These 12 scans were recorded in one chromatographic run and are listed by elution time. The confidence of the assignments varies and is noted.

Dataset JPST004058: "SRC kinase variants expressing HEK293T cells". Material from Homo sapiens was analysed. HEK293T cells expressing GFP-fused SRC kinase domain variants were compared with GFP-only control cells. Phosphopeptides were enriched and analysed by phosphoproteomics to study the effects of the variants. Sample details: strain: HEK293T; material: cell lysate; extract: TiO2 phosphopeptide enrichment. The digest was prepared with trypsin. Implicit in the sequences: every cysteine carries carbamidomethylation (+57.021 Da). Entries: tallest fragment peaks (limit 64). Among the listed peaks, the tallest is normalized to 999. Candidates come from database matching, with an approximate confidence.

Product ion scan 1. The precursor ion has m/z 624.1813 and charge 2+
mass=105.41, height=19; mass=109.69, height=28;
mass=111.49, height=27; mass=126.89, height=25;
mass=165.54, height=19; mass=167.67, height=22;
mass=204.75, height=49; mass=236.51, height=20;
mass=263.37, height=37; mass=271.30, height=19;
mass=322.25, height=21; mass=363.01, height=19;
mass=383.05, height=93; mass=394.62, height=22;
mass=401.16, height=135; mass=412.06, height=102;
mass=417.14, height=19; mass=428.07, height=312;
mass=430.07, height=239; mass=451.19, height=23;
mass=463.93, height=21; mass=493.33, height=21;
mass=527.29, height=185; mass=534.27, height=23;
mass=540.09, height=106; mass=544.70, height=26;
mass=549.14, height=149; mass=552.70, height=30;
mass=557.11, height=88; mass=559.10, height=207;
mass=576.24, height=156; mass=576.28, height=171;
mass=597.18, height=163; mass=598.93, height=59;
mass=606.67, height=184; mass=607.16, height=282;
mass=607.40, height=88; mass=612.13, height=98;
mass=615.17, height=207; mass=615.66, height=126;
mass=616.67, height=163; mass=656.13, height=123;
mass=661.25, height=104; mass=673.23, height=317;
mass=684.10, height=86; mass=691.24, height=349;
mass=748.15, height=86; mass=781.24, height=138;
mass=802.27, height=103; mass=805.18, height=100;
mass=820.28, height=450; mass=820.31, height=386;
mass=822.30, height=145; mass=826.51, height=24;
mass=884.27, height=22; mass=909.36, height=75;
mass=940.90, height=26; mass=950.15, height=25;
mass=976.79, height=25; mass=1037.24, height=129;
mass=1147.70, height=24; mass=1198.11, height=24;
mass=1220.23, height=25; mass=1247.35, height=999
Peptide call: T[Phospho]YS[Phospho]CPDCGK
Assignment confidence: toss-up, 40%
Not ruled out: T[Phospho]Y[Phospho]SCPDCGK (long shot, 10%); TY[Phospho]S[Phospho]CPDCGK (long shot, 5%)
Annotation (first sequence): 576.24 y5, 615.17 precursor-H2O 2+, 615.66 precursor-NH3 2+, 1247.35 precursor

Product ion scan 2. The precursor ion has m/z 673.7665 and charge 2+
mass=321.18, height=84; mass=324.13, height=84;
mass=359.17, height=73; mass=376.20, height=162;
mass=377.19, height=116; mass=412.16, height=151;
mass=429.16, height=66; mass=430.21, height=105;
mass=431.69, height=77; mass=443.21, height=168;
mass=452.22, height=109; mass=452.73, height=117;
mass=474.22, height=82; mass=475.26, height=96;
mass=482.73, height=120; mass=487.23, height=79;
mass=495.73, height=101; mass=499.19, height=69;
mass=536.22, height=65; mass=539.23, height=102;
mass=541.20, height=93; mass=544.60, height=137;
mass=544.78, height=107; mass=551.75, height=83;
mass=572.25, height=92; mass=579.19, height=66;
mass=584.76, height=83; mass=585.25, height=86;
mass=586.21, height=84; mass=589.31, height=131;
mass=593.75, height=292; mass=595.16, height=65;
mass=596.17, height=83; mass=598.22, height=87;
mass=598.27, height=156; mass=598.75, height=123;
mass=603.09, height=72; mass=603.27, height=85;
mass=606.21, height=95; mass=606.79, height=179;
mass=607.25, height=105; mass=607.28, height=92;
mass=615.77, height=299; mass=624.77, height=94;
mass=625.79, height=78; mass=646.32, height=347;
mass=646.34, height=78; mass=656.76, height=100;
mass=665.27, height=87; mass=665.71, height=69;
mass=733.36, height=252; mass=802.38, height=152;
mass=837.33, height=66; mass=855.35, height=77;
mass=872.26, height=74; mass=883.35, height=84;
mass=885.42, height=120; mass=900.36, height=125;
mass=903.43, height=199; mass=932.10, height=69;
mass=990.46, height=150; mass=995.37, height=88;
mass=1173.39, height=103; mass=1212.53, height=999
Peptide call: EESTS[Phospho]SGNVSNR
Assignment confidence: near certain, 98%
Modifications: phosphorylation on S5
Molecular formula: C47H80N17O27P
Monoisotopic mass: 1345.5147 Da
Precursor error: +2.8 ppm
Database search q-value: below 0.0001
Species: Homo sapiens
Order not shown by the fragments: E1-T4, S10-R12
Annotation: 376.20 y3, 475.26 y4, 589.31 y5, 646.32 y6, 733.36 y7, 900.36 y8, 872.26 b8, 359.17 y3-NH3, 802.38 y8-H3PO4, 903.43 y9-H3PO4, 452.22 y9-H3PO4 2+, 990.46 y10-H3PO4, 495.73 y10-H3PO4 2+, 536.22 y10-NH3 2+, 429.16 b4-H2O, 596.17 b5-H2O, 624.77 precursor-H3PO4 2+

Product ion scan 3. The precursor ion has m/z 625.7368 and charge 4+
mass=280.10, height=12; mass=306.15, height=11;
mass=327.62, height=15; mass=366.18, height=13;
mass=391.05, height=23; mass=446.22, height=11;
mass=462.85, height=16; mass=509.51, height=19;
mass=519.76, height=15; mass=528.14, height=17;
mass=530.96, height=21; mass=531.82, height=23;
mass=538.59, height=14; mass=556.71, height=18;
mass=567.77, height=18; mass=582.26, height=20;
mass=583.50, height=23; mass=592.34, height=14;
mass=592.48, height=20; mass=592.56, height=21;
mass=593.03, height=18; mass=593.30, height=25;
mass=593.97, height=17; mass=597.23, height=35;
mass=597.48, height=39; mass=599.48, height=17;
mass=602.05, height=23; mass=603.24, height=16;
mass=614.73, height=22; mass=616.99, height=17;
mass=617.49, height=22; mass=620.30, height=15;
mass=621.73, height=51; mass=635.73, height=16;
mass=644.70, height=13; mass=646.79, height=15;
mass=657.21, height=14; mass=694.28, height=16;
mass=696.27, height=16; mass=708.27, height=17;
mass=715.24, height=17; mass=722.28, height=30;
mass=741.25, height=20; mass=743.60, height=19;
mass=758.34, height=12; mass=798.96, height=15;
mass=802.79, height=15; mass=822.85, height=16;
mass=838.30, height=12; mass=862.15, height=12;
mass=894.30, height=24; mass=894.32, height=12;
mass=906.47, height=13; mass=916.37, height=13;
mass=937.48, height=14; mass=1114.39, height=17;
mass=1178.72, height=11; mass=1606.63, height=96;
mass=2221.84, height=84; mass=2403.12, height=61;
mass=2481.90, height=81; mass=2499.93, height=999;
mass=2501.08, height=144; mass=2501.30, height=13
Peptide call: DYTY[Phospho]RDYGHSSSRDDY[Phospho]PSR
Assignment confidence: long shot, 30%
Not ruled out: DY[Phospho]TYRDYGHSSSRDDY[Phospho]PSR (long shot, 15%)
Annotation (first sequence): 462.85 y11 3+, 722.28 y12 2+, 1606.63 y13, 530.96 y16 4+, 2221.84 y17, 894.30 b6, 1114.39 b8, 2499.93 precursor

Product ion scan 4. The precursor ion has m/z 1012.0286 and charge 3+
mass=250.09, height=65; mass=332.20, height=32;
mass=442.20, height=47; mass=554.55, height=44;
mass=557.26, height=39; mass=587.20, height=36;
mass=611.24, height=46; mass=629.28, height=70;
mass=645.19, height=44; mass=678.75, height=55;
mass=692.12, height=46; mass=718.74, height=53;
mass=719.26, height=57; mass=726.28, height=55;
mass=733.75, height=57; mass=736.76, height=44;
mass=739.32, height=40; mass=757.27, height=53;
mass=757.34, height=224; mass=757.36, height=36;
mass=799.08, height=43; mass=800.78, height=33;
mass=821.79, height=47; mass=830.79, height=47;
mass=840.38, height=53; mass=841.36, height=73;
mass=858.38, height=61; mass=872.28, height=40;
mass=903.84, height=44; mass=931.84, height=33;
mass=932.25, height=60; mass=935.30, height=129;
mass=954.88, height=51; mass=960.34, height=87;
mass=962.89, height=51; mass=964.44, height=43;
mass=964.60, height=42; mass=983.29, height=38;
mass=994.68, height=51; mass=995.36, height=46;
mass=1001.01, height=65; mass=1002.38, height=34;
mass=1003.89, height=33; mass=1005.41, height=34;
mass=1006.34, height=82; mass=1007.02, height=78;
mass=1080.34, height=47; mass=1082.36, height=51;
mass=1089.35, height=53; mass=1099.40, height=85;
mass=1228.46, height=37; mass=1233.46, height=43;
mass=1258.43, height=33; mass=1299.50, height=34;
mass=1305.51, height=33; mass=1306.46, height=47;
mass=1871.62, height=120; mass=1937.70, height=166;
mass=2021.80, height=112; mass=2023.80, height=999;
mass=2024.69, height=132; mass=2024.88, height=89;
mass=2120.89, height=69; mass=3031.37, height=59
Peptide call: EELEQQTDGDCEEDEEEENDGET[Phospho]PK
Assignment confidence: very likely, 90%
Modifications: phosphorylation on T23
Molecular formula: C114H173N30O63PS
Monoisotopic mass: 3033.0714 Da
Precursor error: -2.4 ppm
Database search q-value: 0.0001
Species: Homo sapiens
Order not shown by the fragments: E1-Q5, D8-C11, E13-D14, E15-N19, G21-K25
Annotation: 611.24 y5, 726.28 y6, 678.75 y11 2+, 800.78 y13 2+, 629.28 b5, 757.34 b6, 858.38 b7, 1305.51 b11, 1871.62 y15-H2O, 1080.34 y18-NH3 2+, 1258.43 y21-H2O 2+, 739.32 b6-H2O, 840.38 b7-H2O, 841.36 b7-NH3, 1006.34 precursor-NH3 3+

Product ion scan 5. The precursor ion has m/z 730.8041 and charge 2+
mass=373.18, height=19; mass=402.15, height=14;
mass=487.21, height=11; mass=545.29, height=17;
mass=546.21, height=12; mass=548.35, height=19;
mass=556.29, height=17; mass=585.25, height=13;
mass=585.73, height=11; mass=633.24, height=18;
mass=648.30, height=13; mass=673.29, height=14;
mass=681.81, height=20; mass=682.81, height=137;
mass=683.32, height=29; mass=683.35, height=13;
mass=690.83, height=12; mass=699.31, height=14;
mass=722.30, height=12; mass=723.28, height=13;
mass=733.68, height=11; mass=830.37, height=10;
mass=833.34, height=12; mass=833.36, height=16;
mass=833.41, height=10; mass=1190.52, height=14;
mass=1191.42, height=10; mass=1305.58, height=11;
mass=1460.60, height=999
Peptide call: IRDY[Phospho]SLSGAY[Phospho]R
Assignment confidence: very likely, 85%
Modifications: phosphorylation on Y4 and phosphorylation on Y10
Molecular formula: C57H91N17O24P2
Monoisotopic mass: 1459.5898 Da
Precursor error: +2.6 ppm
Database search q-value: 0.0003
Species: Homo sapiens
Order not shown by the fragments: I1-R2, D3-Y4, S5-L6, G8-R11
Annotation: 546.21 y4, 633.24 y5, 833.36 y7, 1191.42 y9, 681.81 precursor-H3PO4 2+, 722.30 precursor-NH3 2+, 1460.60 precursor

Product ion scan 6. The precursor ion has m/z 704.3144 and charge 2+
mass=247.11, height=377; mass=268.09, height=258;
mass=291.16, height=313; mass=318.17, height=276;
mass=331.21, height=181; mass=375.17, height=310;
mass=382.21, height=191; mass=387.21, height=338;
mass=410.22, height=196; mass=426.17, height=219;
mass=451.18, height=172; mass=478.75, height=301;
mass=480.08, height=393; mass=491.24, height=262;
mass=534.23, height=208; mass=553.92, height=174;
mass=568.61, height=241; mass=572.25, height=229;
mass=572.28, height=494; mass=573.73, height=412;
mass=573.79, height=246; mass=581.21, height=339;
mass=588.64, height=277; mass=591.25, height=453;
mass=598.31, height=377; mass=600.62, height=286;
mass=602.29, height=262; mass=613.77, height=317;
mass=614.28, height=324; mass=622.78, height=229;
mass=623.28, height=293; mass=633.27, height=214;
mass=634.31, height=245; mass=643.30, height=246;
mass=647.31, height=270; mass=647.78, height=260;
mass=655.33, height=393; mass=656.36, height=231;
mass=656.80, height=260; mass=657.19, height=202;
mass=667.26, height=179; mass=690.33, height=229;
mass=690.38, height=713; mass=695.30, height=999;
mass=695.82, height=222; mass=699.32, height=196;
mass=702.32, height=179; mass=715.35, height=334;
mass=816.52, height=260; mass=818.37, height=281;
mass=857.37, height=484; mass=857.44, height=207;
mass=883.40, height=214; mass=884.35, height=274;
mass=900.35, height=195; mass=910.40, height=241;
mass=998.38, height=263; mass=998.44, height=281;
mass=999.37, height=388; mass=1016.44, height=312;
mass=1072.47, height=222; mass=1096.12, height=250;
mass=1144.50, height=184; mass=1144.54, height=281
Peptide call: YTAGSAS[Phospho]PTPTFK
Assignment confidence: very likely, 85%
Not ruled out: YTAGS[Phospho]ASPTPTFK (long shot, 15%)
Modifications: phosphorylation on S7
Molecular formula: C60H91N14O23P
Monoisotopic mass: 1406.6119 Da
Precursor error: +1.7 ppm
Species: Homo sapiens
Order not shown by the fragments: G4-S7, P8-K13
Annotation (first sequence): 690.38 y6, 1072.47 y10, 572.25 y11 2+, 622.78 y12 2+, 573.79 y12-H3PO4 2+, 375.17 b4-H2O, 818.37 b9-H3PO4, 655.33 precursor-H3PO4 2+, 695.30 precursor-H2O 2+, 623.28 y12 2+ isotope

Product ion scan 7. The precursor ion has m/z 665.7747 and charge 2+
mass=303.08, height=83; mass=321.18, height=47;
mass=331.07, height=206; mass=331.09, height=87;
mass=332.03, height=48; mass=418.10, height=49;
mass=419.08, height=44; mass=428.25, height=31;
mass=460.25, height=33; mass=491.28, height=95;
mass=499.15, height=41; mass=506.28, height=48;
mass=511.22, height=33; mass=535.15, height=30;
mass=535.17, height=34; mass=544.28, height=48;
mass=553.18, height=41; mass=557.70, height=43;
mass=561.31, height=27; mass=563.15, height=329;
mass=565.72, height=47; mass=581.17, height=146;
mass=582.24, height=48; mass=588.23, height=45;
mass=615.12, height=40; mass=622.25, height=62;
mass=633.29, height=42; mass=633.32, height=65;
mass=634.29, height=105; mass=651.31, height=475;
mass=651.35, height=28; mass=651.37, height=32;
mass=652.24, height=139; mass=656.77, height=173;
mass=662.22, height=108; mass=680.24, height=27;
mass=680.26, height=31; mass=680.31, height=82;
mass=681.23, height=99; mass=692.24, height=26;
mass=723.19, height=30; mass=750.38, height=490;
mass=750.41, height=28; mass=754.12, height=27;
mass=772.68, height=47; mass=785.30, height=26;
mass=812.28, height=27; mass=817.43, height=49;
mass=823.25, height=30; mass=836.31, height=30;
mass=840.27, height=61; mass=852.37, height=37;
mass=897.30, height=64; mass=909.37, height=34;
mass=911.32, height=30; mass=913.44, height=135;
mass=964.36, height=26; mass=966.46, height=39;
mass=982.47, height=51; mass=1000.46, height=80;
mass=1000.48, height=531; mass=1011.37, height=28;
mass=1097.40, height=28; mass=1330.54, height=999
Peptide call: SY[Phospho]SYVCGISSK
Assignment confidence: near certain, 99%
Modifications: phosphorylation on Y2
Molecular formula: C54H84N13O22PS
Monoisotopic mass: 1329.5312 Da
Precursor error: +2.7 ppm
Species: Homo sapiens
Order not shown by the fragments: S10-K11
Annotation: 321.18 y3, 491.28 y5, 651.31 y6, 750.38 y7, 913.44 y8, 1000.48 y9, 622.25 y10 2+, 331.07 b2, 418.10 b3, 581.17 b4, 680.24 b5, 840.27 b6, 897.30 b7, 1097.40 b9, 634.29 y6-NH3, 982.47 y9-H2O, 563.15 b4-H2O, 662.22 b5-H2O, 303.08 a2, 656.77 precursor-H2O 2+, 1330.54 precursor

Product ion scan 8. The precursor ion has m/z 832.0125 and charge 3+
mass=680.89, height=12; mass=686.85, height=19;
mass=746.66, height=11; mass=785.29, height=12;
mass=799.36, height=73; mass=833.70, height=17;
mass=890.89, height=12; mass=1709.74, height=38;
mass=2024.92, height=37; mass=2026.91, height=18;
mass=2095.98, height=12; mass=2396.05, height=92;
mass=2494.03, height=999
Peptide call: TGSGS[Phospho]PFAGNS[Phospho]PAREGEQDAASLK
Assignment confidence: long shot, 25%
Not ruled out: TGSGS[Phospho]PFAGNSPAREGEQDAAS[Phospho]LK (long shot, 10%); TGS[Phospho]GSPFAGNS[Phospho]PAREGEQDAASLK (long shot, 10%)
Annotation (first sequence): 1709.74 y16, 890.89 y17 2+, 2024.92 y19, 785.29 b8, 799.36 precursor-H3PO4 3+, 2494.03 precursor

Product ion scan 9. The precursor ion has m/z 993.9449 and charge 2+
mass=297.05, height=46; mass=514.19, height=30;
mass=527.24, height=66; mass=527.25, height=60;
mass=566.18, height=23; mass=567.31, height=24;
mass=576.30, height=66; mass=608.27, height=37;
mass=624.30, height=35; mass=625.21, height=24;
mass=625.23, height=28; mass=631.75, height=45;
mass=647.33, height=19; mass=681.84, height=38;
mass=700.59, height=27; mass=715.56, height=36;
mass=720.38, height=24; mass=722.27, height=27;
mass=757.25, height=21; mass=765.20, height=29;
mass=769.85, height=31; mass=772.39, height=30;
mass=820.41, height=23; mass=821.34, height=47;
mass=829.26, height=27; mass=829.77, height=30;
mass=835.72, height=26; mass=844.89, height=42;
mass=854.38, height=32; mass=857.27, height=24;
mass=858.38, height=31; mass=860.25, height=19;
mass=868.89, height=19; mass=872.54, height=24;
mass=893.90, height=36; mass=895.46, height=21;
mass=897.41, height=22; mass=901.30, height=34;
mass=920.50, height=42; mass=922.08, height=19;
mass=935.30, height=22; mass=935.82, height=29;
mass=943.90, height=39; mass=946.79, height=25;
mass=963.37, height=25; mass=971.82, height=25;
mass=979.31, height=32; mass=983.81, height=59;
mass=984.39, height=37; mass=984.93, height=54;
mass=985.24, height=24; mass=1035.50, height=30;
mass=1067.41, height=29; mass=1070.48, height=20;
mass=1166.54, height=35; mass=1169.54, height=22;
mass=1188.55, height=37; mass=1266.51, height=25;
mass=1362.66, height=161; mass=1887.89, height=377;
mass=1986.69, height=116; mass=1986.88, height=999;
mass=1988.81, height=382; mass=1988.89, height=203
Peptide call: SLS[Phospho]EQPVMDTATATEQAK
Assignment confidence: toss-up, 60%
Not ruled out: S[Phospho]LSEQPVMDTATATEQAK (long shot, 35%)
Species: Homo sapiens
Annotation (first sequence): 576.30 y5, 647.33 y6, 1035.50 y10, 1166.54 y11, 1362.66 y13, 681.84 y13 2+, 625.23 b5, 722.27 b6, 821.34 b7, 1067.41 b9, 844.89 y16-H3PO4 2+, 527.25 b5-H3PO4, 624.30 b6-H3PO4, 1070.48 b10-H3PO4, 984.93 precursor-H2O 2+, 1986.88 precursor

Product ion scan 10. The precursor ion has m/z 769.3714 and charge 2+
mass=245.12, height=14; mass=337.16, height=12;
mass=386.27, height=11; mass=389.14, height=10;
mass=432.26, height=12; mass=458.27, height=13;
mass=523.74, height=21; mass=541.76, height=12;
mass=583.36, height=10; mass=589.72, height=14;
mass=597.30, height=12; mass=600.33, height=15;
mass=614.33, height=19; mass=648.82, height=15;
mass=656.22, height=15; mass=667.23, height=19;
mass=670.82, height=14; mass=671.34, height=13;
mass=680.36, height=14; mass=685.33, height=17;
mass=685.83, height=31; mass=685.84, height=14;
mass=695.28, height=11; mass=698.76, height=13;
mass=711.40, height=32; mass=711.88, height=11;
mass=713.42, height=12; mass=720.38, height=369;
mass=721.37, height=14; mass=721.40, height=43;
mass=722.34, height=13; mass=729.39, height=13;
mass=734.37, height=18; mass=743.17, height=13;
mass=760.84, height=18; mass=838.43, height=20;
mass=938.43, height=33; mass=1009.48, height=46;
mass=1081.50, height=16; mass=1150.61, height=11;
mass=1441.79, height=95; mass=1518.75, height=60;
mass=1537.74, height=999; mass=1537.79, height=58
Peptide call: APSRDEGS[Phospho]LLLGSR
Assignment confidence: toss-up, 40%
Not ruled out: APS[Phospho]RDEGSLLLGSR (long shot, 15%)
Annotation (first sequence): 432.26 y4, 685.33 y12 2+, 245.12 y2-NH3, 720.38 precursor-H3PO4 2+, 760.84 precursor-NH3 2+, 1537.74 precursor

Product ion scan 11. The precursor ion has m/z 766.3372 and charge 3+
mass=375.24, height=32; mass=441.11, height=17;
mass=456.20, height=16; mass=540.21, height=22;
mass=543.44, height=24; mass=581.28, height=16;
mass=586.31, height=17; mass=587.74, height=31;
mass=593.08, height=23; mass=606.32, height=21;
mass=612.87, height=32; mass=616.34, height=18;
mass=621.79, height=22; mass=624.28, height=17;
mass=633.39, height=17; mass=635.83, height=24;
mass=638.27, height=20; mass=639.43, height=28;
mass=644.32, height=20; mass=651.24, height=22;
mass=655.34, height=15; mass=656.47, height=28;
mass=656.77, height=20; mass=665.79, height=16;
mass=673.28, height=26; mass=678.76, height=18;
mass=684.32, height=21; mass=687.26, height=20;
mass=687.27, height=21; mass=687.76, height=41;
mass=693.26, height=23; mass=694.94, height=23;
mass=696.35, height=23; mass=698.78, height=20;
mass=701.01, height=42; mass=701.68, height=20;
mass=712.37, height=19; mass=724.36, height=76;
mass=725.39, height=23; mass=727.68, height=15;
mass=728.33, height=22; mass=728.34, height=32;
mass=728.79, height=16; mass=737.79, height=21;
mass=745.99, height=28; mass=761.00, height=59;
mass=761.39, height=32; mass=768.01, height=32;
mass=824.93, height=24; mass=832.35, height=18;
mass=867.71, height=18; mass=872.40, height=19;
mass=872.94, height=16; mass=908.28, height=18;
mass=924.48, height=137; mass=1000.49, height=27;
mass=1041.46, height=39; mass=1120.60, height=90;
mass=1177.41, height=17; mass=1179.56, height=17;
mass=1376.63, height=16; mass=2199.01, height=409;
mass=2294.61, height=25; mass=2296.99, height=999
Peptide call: T[Phospho]DGSIS[Phospho]GDRQPVTVADYISR
Assignment confidence: toss-up, 60%
Not ruled out: TDGS[Phospho]IS[Phospho]GDRQPVTVADYISR (long shot, 30%)
Species: Homo sapiens
Annotation (first sequence): 375.24 y3, 724.36 y6, 924.48 y8, 1120.60 y10, 872.40 y15 2+, 441.11 b4, 1177.41 b10, 687.26 b12 2+, 737.79 b13 2+, 456.20 b5-H3PO4, 540.21 b10-H3PO4 2+, 638.27 b12-H3PO4 2+, 728.79 b13-H2O 2+, 2296.99 precursor

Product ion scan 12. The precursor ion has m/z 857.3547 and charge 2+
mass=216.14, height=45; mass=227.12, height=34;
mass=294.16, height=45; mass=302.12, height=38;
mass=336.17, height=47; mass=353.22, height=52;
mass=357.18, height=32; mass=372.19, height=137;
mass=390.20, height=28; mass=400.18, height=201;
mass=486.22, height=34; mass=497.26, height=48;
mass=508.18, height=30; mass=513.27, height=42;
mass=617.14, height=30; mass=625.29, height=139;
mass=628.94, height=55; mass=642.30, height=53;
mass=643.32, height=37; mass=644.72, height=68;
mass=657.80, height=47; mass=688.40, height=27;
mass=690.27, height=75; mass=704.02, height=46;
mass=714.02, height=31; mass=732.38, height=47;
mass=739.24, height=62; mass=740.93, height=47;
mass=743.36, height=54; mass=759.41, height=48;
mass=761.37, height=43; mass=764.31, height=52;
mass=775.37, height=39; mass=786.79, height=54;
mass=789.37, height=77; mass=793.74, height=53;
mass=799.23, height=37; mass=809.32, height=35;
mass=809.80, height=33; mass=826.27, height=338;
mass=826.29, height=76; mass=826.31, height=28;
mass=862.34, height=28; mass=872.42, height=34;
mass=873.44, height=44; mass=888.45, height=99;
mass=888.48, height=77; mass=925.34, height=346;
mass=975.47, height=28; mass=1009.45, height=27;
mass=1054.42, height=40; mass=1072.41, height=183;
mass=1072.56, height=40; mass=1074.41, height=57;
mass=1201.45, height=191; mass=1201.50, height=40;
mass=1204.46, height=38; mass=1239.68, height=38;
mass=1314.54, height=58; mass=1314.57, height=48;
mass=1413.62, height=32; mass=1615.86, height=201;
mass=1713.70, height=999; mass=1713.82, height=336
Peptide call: NEGVIEFVSY[Phospho]SDM[Oxidation]K
Assignment confidence: near certain, 99%
Modifications: phosphorylation on Y10 and oxidation on M13
Molecular formula: C71H109N16O29PS
Monoisotopic mass: 1712.7005 Da
Precursor error: -3.3 ppm
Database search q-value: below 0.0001
Species: Homo sapiens
Order not shown by the fragments: N1-G3, Y10-K14
Annotation: 739.24 y5, 826.27 y6, 925.34 y7, 1072.41 y8, 1201.45 y9, 1314.54 y10, 1413.62 y11, 400.18 b4, 513.27 b5, 642.30 b6, 789.37 b7, 888.45 b8, 975.47 b9, 625.29 b6-NH3, 1201.50 b10-NH3, 372.19 a4, 1713.70 precursor